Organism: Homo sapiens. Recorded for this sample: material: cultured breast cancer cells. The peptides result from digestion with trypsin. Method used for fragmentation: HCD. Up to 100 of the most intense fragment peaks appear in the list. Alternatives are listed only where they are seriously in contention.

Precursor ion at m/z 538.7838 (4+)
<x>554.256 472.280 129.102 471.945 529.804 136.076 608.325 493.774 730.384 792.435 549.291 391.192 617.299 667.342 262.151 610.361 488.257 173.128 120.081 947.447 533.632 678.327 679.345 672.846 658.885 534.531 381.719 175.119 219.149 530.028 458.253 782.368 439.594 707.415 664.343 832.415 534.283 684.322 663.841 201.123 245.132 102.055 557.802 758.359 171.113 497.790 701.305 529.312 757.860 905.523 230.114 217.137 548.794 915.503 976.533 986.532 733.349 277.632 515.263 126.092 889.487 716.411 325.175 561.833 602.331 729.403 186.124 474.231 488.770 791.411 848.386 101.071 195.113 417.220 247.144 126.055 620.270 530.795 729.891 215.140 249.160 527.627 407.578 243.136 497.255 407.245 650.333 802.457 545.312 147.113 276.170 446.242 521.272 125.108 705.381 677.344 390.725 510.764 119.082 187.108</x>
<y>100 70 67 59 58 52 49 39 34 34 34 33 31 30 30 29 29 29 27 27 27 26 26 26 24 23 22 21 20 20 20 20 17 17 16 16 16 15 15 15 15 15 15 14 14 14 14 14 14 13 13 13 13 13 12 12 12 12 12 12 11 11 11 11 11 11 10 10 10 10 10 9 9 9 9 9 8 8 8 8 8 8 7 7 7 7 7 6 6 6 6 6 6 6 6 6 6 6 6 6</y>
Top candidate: QQKFYLETQAGKLEAQNR, probability 99%
PTMs: none; Formula: C94H150N28O30; Precursor mass error: -0.5 ppm; Share of listed intensity explained: 31%; Source protein: Citron Rho-interacting kinase (CIT, O14578); Residues: 814-831; Organism: Homo sapiens
Peaks accounted for:
m/z 175.119: y1
m/z 417.220: y3
m/z 488.257: y4
m/z 617.299: y5
m/z 730.384: y6
m/z 915.503: y8
m/z 458.253: y8^2
m/z 986.532: y9
m/z 493.774: y9^2
m/z 557.802: y10^2
m/z 608.325: y11^2
m/z 672.846: y12^2
m/z 548.794: y10-H2O^2
m/z 549.291: y10-NH3^2
m/z 663.841: y12-H2O^2
m/z 515.263: b4-NH3
m/z 677.344: b5-H2O
m/z 678.327: b5-NH3
m/z 791.411: b6-NH3
m/z 510.764: b8-H2O^2
m/z 101.071: a1
m/z 534.283: p-H2O^4
m/z 534.531: p-NH3^4
m/z 102.055: imm E
m/z 120.081: imm F
m/z 136.076: imm Y
m/z 664.343: y12-H2O^2 M+1